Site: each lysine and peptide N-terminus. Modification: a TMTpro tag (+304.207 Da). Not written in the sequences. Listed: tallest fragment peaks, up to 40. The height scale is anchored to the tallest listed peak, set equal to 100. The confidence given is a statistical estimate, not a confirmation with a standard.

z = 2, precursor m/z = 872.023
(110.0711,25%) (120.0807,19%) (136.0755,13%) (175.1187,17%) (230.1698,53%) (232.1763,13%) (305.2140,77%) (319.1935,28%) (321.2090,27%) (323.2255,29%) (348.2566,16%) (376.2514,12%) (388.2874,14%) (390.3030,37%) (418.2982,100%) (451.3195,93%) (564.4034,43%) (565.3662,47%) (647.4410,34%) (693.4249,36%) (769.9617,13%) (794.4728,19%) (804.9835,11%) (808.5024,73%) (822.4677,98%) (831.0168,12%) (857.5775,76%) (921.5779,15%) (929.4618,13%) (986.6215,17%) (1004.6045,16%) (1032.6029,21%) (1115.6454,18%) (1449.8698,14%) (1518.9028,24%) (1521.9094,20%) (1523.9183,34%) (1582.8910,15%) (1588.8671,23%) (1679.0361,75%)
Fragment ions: y1 451.32; y2 564.40; y5 921.58; b1 418.30; b2 565.37; b3 693.42; b4 822.47; b6 1032.60; y3-CH4SO 647.44; y5-CH4SO 857.58; y6-CH4SO 986.62; b7-CH4SO 1115.65; a1 390.30; a4 794.47; a6 1004.60; imm(F) 120.08; tag ion 305.21
Top hit: LFQEPLM[+15.9949]LK (0.99)
PTMs: oxidation on M7; Monoisotopic mass: 1742.0298 Da; Bonds covered: 7 of 8; Protein match: Procathepsin L (Ctsl, P06797); Protein positions: 105-113; Taxon: Mus musculus; Order not fixed by the main ion series: P5-L6

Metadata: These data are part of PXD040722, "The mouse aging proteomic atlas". The sample derives from Mus musculus. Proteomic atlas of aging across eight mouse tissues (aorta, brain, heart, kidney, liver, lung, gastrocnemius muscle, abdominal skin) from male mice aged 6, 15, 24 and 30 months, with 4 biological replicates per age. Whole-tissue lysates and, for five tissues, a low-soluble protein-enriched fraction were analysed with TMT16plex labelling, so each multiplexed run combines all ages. Experimental condition: strain: C57BL/6J; genotype: wild type; mixed in run: ages 6, 15, 24 and 30 months. The sample was digested using trypsin. Instrument = Orbitrap Fusion Lumos.